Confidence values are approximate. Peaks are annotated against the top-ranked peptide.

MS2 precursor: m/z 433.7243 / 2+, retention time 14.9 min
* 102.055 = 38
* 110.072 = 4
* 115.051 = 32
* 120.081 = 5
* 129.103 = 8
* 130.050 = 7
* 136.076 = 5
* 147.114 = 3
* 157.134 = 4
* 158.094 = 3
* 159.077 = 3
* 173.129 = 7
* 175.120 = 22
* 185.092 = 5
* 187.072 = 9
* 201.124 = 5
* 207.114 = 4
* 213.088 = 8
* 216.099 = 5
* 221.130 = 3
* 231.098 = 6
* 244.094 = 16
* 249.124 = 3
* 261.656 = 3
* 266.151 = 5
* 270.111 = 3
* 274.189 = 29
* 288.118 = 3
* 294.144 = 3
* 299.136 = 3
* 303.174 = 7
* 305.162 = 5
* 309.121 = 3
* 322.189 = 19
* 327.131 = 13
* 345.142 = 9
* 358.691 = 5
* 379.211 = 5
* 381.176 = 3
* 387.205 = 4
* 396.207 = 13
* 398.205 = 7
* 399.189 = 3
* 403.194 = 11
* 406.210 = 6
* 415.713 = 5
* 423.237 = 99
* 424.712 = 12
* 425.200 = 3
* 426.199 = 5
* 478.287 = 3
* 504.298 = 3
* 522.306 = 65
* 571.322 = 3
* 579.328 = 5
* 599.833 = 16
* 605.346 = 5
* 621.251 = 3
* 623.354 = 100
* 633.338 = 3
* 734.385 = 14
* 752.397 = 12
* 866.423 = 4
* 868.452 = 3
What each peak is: y1 +R at 175.120 | y2 +F at 322.189 | y3 +T at 423.237 | y4 +V at 522.306 | y4^2+ at 261.656 | y5 +T at 623.354 | y6 +E at 752.397 | b2 +GG at 115.051 | b3 +E at 244.094 | b4 +T at 345.142 | y1-NH3 at 158.094 | y2-NH3 at 305.162 | y3-NH3 at 406.210 | y4-H2O at 504.298 | y5-H2O at 605.346 | y5-H2O^2+ at 303.174 | y6-H2O at 734.385 | y7-H2O^2+ at 396.207 | b4-H2O at 327.131 | b5-H2O at 426.199 | a3 at 216.099 | int GE-CO at 159.077 | int TV-CO at 173.129 | int GE at 187.072 | int TV at 201.124 | int ET-H2O at 213.088 | int TF-CO at 221.130 | int ET at 231.098 | int TF at 249.124 | int GET-H2O at 270.111 | int GET at 288.118 | imm. E at 102.055 | imm. F at 120.081
Peptide candidates:
1. GGETVTFR [high, 99%]
Chemical formula: C37H59N11O13; Precursor mass error: +5.4 ppm; Matched intensity: 75%; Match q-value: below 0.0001; Species: Nitratidesulfovibrio vulgaris; Residues whose order the peaks leave open: none

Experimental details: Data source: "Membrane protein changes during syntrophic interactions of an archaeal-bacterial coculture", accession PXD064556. Species in the dataset: Nitratidesulfovibrio vulgaris str. Hildenborough and Methanococcus maripaludis S2. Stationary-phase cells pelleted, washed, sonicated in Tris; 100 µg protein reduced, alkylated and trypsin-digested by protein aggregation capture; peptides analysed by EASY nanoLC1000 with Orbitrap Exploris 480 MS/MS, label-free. Experimental condition: material: whole cells; medium: CCMA medium, anaerobic, 37 °C; time: stationary phase. Proteins were proteolysed with trypsin. MS instrument: Orbitrap Exploris 480 | fragmentation: HCD.